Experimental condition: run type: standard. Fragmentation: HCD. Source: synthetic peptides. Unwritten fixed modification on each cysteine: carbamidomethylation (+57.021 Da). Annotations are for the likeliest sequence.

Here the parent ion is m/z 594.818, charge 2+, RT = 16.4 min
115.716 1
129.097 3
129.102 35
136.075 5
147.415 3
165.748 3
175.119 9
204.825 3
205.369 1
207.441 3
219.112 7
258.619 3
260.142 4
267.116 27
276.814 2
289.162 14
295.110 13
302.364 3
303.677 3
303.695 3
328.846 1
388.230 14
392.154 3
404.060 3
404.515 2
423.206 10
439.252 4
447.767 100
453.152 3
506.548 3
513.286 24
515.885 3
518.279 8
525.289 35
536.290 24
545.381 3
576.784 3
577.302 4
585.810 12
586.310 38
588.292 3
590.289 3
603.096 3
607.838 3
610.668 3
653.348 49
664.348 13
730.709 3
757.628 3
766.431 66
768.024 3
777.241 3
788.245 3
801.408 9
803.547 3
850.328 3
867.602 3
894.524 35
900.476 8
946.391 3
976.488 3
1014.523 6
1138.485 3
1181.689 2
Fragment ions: 447.767 = y7^2; 766.431 = y6; 653.348 = y5; 586.310 = p-NH3^2; 894.524 = y7; 525.289 = y4; 267.116 = a2; 513.286 = y8^2; 536.290 = b4; 289.162 = y2; 388.230 = y3; 295.110 = b2; 664.348 = b5; 585.810 = p-H2O^2; 423.206 = b3; 801.408 = b6; 175.119 = y1; 900.476 = b7; 518.279 = b4-H2O; 1014.523 = b8; 136.075 = immonium Y; 439.252 = y7-NH3^2; 260.142 = int MK
Best hit: YMKLQHVNR 99%
Chemical formula: C52H85N17O13S
Calculated monoisotopic mass: 1187.6233 Da